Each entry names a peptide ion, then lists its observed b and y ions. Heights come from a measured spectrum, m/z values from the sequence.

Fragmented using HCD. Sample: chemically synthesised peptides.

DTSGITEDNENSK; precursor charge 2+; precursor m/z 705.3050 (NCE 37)
147.113[7][y1]  217.082[35][b2]  234.145[14][y2]  304.114[1][b3]  348.188[32][y3]
361.135[22][b4]  468.699[1][y8 2+]  474.219[2][b5]  477.230[13][y4]  591.273[30][y5]
706.300[30][y6]  835.343[27][y7]  936.391[100][y8]  1049.475[10][y9]  1106.496[15][y10]
1193.528[10][y11]

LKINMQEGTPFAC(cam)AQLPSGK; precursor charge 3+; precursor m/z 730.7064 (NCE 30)
147.113[5][y1]  204.134[9][y2]  242.186[9][b2]  291.166[6][y3]  388.219[100][y4]
430.718[7][y8 2+]  466.237[3][y9 2+]  469.313[3][b4]  501.303[25][y5]  588.298[82][y11 2+]
600.354[4][b5]  629.362[16][y6]  665.845[4][b12 2+]  700.399[36][y7]  728.412[8][b6]
845.408[4][b15 2+]  857.455[8][b7]  860.429[57][y8]  914.476[7][b8]  931.467[55][y9]
1015.524[45][b9]  1078.535[21][y10]  1175.588[28][y11]  1259.645[5][b11]  1330.682[6][b12]

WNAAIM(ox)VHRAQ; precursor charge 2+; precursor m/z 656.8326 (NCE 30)
147.076[100][y1]  218.114[9][y2]  301.130[42][b2]  372.167[51][b3]  374.215[40][y3]
443.204[23][b4]  471.253[13][y8 2+]  506.771[31][y9 2+]  511.274[53][y4]  563.793[22][y10 2+]
610.342[27][y5]  757.377[50][y6]  870.461[41][y7]  941.499[29][y8]  1012.536[37][y9]

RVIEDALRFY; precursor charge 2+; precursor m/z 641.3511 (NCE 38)
182.081[15][y1]  256.177[5][b2]  307.169[2][b5 2+]  329.150[26][y2]  342.687[2][b6 2+]
369.261[8][b3]  477.280[59][b8 2+]  485.251[6][y3]  498.303[19][b4]  550.814[7][b9 2+]
598.335[5][y4]  613.330[100][b5]  669.372[78][y5]  684.367[50][b6]  784.399[17][y6]
797.452[23][b7]  913.441[13][y7]  1026.526[22][y8]  1125.594[15][y9]